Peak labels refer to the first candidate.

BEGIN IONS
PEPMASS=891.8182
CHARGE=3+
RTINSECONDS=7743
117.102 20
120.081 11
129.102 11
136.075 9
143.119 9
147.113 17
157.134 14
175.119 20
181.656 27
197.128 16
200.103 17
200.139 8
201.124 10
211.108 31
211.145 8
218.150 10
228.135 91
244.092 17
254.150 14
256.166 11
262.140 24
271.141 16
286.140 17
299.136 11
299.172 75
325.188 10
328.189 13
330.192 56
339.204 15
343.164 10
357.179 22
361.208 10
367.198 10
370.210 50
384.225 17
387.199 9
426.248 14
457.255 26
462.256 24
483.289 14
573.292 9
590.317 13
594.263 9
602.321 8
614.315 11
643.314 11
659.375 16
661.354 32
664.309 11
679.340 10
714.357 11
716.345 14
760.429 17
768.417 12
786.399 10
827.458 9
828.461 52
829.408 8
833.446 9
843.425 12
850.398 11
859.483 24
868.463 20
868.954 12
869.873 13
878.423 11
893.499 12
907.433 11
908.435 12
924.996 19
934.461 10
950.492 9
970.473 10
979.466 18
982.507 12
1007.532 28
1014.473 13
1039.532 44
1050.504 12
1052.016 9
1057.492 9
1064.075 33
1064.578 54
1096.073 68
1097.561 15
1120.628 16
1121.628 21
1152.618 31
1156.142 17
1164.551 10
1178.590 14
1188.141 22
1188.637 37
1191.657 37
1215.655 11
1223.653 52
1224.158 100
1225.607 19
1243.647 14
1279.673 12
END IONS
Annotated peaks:
mz,ion
129.102,y1-H2O
136.075,imm Y
147.113,y1
200.139,a2
211.108,b2-NH3
228.135,b2
256.166,internal AAI
262.140,y2
271.141,internal QAA
299.172,b3
343.164,internal IND
361.208,y3
370.210,b4
384.225,internal QAAI
462.256,y4
483.289,b5
573.292,y5-NH3
590.317,y5
661.354,y6
760.429,y7
768.417,y13^2+
859.483,y8
868.463,y15^2+
924.996,y16^2+
982.507,y17^2+
1007.532,y18-CH4SO^2+
1039.532,y18^2+
1064.075,y19-CH4SO^2+
1064.578,y19-CH4SO^2+ iso1
1096.073,y19^2+
1152.618,y20^2+
1156.142,y21-CH4SO^2+
1188.141,y21^2+
1188.637,y21^2+ iso1
1191.657,y22-CH4SO^2+
1223.653,y22^2+
1224.158,y22^2+ iso1
Best candidate: VQAAIINDLAERYPM(ox)IVVAQTVDK
Estimated confidence: very high, 99%
Mods: oxidation on M15
Molecular formula: C118H197N31O37S
Backbone bonds with an ion: 17 of 23
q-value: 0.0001
Protein match: DNA-directed RNA polymerase subunit beta' (rpoC, P9WGY7)
Location: 692-715
Protein's organism: Mycobacterium tuberculosis
Stretches of unproven order: V1-Q2, A10-E11, R12-I16

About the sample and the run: The sample was obtained from Mycobacterium tuberculosis H37Rv. The enzyme used for digestion was trypsin. Spectrometer: Orbitrap Eclipse.